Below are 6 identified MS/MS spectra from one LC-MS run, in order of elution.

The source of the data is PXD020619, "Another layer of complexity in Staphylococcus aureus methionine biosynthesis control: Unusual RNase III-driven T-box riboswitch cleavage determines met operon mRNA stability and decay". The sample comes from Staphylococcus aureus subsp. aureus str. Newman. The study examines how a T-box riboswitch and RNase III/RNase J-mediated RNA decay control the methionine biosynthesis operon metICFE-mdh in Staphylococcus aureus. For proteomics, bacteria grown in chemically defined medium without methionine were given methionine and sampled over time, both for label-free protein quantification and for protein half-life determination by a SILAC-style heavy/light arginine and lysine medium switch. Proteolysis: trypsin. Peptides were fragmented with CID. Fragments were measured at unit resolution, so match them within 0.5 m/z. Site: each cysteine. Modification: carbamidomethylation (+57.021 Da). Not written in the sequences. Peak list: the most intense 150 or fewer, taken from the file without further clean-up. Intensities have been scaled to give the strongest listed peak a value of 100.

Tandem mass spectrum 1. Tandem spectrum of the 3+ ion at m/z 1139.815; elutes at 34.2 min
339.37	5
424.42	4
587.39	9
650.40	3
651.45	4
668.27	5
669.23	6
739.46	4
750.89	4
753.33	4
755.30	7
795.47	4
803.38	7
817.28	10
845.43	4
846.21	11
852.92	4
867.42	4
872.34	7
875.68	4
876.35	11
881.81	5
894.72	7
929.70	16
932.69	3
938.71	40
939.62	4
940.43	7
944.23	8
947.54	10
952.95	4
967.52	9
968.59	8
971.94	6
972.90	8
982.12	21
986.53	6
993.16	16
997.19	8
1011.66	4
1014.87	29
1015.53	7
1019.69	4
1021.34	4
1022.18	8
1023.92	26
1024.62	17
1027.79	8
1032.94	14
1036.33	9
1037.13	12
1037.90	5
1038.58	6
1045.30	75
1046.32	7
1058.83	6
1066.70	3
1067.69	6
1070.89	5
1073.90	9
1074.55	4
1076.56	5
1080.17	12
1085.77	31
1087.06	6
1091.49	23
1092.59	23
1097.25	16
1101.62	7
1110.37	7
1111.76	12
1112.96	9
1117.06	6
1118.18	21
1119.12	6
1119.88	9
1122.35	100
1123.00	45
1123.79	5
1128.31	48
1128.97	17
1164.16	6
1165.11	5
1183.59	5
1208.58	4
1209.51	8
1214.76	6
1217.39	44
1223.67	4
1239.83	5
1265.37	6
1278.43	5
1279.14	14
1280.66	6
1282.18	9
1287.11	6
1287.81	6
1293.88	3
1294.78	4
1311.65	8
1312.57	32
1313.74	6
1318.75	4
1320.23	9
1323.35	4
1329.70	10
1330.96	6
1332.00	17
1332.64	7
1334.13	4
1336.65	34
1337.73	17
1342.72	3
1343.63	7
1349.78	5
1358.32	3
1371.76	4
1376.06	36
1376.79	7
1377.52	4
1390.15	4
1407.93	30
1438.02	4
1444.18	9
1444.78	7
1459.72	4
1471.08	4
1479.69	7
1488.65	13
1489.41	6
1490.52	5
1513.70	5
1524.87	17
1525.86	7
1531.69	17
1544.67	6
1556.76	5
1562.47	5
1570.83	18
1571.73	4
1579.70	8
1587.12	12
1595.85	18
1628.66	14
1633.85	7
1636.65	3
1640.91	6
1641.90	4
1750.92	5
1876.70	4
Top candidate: QVESSHSTESQEPSHQDSTPQHEEEYYNK
Chance of being right: 0.90
Precursor neutral mass: 3416.423 Da
Fragment matches: 1045.30 y17²⁺, 1217.39 y20²⁺, 1376.06 y23²⁺, 1336.65 y10, 1312.57 b12-NH3, 982.12 b18-H2O²⁺, 1595.85 y27²⁺, 1524.87 y12, 1332.00 y22²⁺, 1337.73 y10 M+1, 1097.25 y28³⁺, 1488.65 b26-H2O²⁺, 947.54 b17²⁺, 1329.70 b12, 587.39 y4, 967.52 b9-H2O, 1444.18 y24²⁺, 1311.65 b12-H2O, 1525.86 y12 M+1, 755.30 b7, 1287.11 b23²⁺, 1313.74 b12-NH3 M+1, 1513.70 b14, 668.27 b6, 952.95 y15²⁺, 845.43 y6

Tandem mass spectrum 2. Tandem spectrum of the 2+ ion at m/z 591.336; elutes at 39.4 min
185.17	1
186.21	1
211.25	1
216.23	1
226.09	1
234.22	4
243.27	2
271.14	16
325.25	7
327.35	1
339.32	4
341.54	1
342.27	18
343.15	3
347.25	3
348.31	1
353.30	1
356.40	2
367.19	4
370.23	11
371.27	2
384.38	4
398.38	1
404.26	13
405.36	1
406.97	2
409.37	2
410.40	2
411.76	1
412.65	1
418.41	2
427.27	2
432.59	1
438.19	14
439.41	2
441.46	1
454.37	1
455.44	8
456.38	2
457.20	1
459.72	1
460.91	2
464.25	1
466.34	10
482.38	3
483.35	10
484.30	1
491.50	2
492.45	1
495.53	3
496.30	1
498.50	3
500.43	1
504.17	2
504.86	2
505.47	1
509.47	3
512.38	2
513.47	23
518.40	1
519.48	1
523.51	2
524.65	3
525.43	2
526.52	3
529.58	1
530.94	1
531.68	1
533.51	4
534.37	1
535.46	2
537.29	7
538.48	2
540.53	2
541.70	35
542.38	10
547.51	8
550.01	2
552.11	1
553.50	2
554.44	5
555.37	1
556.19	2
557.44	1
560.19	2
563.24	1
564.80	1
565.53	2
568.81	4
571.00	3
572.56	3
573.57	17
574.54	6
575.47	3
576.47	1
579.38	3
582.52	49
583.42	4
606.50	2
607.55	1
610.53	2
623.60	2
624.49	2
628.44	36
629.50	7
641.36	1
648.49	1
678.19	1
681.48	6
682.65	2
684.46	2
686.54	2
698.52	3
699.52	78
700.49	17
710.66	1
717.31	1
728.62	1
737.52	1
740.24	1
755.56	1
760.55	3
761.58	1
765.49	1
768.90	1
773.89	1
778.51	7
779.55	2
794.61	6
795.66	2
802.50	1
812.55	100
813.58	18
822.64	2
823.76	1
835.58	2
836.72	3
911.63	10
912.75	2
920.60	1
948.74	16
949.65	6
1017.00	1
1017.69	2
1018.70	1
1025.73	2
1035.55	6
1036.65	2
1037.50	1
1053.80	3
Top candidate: VGNVLASHGLSK
Chance of being right: 0.99
Precursor neutral mass: 1180.657 Da
Fragment matches: 812.55 y8, 699.52 y7, 582.52 precursor-H2O²⁺, 628.44 y6, 541.70 y11²⁺ or y5, 513.47 y10²⁺, 342.27 a4, 813.58 y8 M+1, 700.49 y7 M+1, 948.74 b10, 271.14 b3, 404.26 y4, 370.23 b4, 911.63 y9, 466.34 b5-NH3, 483.35 b5, 455.44 a5, 537.29 b6-NH3, 778.51 b8, 629.50 y6 M+1, 794.61 y8-H2O, 681.48 y7-H2O, 1035.55 b11, 949.65 b10 M+1, 554.44 b6, 234.22 y2, 347.25 y3, 760.55 b8-H2O, 779.55 b8 M+1, 624.49 b7-NH3, 610.53 y6-H2O, 538.48 b6-NH3 M+1, 912.75 y9 M+1, 371.27 b4 M+1, 1036.65 b11 M+1, 795.66 y8-H2O M+1, 682.65 y7-H2O M+1, 405.36 y4 M+1, 484.30 b5 M+1, 555.37 b6 M+1, 761.58 b8-H2O M+1

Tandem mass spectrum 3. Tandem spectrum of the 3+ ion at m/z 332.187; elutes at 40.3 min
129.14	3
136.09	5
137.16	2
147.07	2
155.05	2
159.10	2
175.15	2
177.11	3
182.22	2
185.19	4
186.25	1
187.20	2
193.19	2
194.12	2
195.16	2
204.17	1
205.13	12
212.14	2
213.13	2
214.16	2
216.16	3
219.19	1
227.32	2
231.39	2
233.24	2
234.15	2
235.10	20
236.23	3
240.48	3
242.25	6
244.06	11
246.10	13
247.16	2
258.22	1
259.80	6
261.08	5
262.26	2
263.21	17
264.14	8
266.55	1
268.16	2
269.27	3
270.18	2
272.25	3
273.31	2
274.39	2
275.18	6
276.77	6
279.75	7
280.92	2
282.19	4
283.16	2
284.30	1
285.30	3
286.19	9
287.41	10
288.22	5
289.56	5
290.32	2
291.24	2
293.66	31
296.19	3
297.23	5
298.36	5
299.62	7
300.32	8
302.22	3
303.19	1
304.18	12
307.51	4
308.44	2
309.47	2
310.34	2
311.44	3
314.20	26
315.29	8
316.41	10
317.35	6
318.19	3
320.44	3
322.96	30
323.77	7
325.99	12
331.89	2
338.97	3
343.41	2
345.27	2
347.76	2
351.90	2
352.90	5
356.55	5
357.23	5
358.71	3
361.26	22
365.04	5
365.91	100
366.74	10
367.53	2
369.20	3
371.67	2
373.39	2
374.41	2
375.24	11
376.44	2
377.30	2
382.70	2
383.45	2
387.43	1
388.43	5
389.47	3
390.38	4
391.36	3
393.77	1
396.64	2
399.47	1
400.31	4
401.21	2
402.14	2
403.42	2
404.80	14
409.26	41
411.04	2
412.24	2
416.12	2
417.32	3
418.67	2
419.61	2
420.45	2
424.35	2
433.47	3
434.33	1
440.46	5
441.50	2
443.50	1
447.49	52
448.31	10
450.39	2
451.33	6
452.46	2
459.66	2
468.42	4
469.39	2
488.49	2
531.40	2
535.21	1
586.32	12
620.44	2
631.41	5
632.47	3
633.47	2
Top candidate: KLTGWYAR
Chance of being right: 0.95
Precursor neutral mass: 993.539 Da
Fragment matches: 409.26 y3, 293.66 b5²⁺, 246.10 y2, 205.13 y3²⁺, 586.32 b5, 375.24 b6²⁺, 242.25 b2, 136.09 imm. Y, 400.31 b4, 175.15 y1, 401.21 b4 M+1

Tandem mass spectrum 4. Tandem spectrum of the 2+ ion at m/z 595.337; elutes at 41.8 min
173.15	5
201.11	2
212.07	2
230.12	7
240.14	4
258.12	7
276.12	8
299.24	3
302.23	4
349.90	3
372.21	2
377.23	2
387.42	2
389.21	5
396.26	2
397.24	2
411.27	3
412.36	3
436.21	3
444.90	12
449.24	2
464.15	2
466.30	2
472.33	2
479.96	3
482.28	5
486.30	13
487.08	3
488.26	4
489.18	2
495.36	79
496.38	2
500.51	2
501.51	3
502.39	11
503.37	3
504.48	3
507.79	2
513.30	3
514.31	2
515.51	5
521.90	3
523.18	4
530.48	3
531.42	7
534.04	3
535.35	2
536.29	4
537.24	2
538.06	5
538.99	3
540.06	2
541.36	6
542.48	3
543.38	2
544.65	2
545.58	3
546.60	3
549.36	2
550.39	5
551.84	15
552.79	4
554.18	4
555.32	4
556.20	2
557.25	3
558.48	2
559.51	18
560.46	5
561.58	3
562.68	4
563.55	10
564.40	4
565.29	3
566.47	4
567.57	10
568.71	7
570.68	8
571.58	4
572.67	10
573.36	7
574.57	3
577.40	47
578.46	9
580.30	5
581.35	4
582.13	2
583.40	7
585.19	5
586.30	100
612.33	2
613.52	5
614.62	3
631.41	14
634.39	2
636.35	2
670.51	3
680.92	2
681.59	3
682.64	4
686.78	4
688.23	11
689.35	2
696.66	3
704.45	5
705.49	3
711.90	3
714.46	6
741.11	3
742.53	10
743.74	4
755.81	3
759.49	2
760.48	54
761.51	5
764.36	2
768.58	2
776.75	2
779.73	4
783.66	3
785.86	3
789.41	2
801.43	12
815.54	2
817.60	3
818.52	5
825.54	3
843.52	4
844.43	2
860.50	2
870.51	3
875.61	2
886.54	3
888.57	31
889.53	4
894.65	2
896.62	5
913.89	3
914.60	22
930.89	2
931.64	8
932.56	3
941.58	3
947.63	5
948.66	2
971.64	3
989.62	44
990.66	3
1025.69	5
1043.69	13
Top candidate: SLTKEELIEK
Chance of being right: 0.99
Precursor neutral mass: 1188.659 Da
Fragment matches: 586.30 precursor-H2O²⁺, 495.36 y8²⁺, 760.48 y6, 989.62 y8, 888.57 y7, 914.60 b8, 559.51 b5, 551.84 y9²⁺, 631.41 y5, 1043.69 b9, 486.30 y8-H2O²⁺, 801.43 b7, 444.90 y7²⁺, 502.39 y4, 742.53 y6-H2O, 541.36 b5-H2O, 389.21 y3, 173.15 a2, 896.62 b8-H2O, 560.46 b5 M+1, 761.51 y6 M+1, 302.23 b3, 889.53 y7 M+1, 412.36 b4-H2O, 542.48 b5-H2O M+1, 503.37 y4 M+1, 870.51 y7-H2O, 990.66 y8 M+1, 971.64 y8-H2O, 201.11 b2

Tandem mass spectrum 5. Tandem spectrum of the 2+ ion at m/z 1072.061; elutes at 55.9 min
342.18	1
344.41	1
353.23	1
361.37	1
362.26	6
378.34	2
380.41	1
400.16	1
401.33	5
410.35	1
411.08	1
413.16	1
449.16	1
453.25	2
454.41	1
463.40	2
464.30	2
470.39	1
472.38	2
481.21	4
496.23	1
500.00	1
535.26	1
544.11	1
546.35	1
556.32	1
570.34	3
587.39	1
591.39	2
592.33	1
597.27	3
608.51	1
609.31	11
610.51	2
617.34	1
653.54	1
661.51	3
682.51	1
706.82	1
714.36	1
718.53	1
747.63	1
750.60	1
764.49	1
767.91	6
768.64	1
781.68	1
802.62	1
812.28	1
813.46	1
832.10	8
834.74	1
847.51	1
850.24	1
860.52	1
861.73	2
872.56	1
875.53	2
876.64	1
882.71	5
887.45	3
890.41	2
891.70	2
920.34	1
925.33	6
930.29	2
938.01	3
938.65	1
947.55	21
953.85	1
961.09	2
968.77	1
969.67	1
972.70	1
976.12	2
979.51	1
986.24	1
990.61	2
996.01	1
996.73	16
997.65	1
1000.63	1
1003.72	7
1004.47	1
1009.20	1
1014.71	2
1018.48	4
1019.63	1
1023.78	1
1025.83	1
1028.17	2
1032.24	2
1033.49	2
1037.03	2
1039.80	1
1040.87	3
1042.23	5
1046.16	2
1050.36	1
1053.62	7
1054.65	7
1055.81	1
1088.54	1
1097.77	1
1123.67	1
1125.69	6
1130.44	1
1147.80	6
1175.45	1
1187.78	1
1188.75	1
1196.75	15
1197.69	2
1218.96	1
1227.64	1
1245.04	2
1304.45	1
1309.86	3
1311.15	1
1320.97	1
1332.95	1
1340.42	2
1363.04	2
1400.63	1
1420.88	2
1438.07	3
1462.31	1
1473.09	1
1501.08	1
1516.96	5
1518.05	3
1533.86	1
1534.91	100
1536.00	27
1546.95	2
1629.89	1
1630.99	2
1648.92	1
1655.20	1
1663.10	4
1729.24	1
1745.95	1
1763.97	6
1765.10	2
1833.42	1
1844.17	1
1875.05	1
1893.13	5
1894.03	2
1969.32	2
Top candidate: HIETKPQLAEANTLTYGTR
Chance of being right: 0.99
Precursor neutral mass: 2142.107 Da
Fragment matches: 1534.91 y14, 1536.00 y14 M+1, 947.55 b8, 996.73 y9, 1196.75 y11, 609.31 b5, 832.10 y15²⁺, 1003.72 y18²⁺, 1125.69 y10, 362.26 b3-H2O, 1763.97 y16, 767.91 y14²⁺, 1147.80 b10, 882.71 y16²⁺, 1893.13 y17, 1516.96 y14-H2O, 481.21 b4, 1663.10 y15, 1309.86 y12, 1518.05 y14-H2O M+1, 597.27 y5, 1894.03 y17 M+1, 463.40 b4-H2O, 1969.32 b18, 1197.69 y11 M+1, 1765.10 y16 M+1, 997.65 y9 M+1

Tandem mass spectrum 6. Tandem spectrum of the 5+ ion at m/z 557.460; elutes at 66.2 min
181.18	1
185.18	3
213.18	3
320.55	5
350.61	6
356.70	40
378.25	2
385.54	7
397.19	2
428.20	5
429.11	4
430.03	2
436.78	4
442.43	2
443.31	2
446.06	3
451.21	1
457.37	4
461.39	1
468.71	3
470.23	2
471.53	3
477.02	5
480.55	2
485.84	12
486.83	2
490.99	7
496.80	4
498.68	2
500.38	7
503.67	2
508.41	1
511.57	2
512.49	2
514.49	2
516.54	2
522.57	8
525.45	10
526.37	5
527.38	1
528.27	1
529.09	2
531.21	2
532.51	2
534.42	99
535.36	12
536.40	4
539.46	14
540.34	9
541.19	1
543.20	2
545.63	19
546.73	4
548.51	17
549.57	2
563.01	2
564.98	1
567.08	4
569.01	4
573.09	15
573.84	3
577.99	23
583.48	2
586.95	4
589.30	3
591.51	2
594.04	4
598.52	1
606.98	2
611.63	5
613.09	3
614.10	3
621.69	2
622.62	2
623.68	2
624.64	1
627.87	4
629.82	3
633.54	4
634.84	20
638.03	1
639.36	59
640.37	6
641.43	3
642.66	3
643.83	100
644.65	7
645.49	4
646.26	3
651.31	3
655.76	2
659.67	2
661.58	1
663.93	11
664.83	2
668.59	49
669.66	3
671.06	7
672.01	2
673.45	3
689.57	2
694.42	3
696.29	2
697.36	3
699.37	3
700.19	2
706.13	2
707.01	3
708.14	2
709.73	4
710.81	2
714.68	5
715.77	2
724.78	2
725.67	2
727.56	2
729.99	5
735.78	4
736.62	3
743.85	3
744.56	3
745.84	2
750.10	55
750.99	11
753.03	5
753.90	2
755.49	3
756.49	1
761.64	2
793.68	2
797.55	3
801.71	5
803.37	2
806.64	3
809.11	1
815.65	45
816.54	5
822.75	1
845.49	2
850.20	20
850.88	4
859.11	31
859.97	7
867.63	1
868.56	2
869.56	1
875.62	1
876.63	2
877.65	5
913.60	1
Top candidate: LVEAHDIEHQYYMSPGGTDGGEIHK
Chance of being right: 0.99
Precursor neutral mass: 2782.264 Da
Fragment matches: 534.42 y11²⁺, 750.10 b12²⁺, 668.59 b11²⁺, 815.65 b13²⁺, 859.11 b14²⁺, 577.99 y12²⁺, 573.09 b14³⁺, 485.84 y10²⁺, 213.18 b2